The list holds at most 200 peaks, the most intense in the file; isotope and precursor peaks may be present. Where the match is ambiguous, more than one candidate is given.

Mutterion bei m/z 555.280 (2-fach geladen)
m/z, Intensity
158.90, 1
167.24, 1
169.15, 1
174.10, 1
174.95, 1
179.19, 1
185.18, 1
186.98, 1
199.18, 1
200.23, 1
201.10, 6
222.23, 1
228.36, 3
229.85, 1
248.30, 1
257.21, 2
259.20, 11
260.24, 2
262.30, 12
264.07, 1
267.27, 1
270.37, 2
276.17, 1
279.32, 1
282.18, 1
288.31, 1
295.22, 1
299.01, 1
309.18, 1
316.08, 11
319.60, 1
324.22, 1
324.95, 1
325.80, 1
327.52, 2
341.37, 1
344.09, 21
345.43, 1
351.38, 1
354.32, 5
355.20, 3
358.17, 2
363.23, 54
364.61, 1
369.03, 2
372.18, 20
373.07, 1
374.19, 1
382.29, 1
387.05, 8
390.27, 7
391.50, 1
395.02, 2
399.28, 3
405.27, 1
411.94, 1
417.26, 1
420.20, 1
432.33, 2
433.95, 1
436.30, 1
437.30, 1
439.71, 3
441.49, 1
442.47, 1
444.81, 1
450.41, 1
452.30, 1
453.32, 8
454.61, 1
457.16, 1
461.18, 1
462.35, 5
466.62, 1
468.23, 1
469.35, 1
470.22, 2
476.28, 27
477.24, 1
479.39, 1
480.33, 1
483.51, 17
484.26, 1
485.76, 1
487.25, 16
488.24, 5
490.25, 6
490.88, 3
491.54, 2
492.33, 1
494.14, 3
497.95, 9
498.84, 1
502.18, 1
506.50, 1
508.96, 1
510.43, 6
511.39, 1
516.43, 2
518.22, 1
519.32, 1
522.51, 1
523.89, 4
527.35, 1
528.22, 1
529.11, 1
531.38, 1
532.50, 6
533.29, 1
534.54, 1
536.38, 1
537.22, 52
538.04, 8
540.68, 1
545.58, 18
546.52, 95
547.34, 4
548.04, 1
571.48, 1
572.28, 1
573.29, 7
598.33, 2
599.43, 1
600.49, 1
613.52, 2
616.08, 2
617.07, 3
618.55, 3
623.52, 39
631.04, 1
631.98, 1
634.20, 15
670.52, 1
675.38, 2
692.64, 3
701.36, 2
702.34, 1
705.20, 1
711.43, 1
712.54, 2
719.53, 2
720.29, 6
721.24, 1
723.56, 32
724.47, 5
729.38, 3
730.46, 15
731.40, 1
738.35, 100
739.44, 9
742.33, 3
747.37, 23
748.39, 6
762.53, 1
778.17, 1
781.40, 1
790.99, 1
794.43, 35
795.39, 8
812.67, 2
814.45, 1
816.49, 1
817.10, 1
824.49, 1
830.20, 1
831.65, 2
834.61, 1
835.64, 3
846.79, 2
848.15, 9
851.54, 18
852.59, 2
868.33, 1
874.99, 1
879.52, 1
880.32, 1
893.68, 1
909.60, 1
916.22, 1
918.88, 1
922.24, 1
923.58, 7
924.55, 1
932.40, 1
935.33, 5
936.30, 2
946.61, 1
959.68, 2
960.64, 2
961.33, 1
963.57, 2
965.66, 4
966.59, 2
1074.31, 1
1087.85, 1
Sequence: GSNLDFITSR [99%]
Mods: none | Chemical formula: C47H76N14O17 | Intensity explained: 56% | Cleavages seen: 8 of 9 | From protein: Uncharacterized protein (M408DRAFT_44436, A0A0C2X480) | Residues: 39-48 | Precursor neutral mass: 1108.545 Da
Peak labels:
259.20,b(3)
262.30,y(2)
344.09,a(4)
354.32,b(4)-H2O
363.23,y(3)
372.18,b(4)
373.07,b(4) 13C
476.28,y(4)
477.24,y(4) 13C
483.51,y(8)++
487.25,b(5)
488.24,b(5) 13C
546.52,p-H2O++
623.52,y(5)
634.20,b(6)
720.29,y(6)-H2O
721.24,y(6)-H2O 13C
729.38,b(7)-H2O
730.46,b(7)-NH3
731.40,b(7)-NH3 13C
738.35,y(6)
739.44,y(6) 13C
747.37,b(7)
748.39,b(7) 13C
851.54,y(7)
852.59,y(7) 13C
935.33,b(9)
936.30,b(9) 13C
965.66,y(8)
966.59,y(8) 13C

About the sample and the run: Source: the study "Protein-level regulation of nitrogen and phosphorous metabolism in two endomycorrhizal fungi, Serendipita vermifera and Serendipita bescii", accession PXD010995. The sample material stems from Serendipita vermifera MAFF 305830. Recorded for this sample: method: 2D LC-MS/MS, LTQ Orbitrap. The protease here was trypsin. Fragment masses are of low resolution, good to about 0.5 m/z.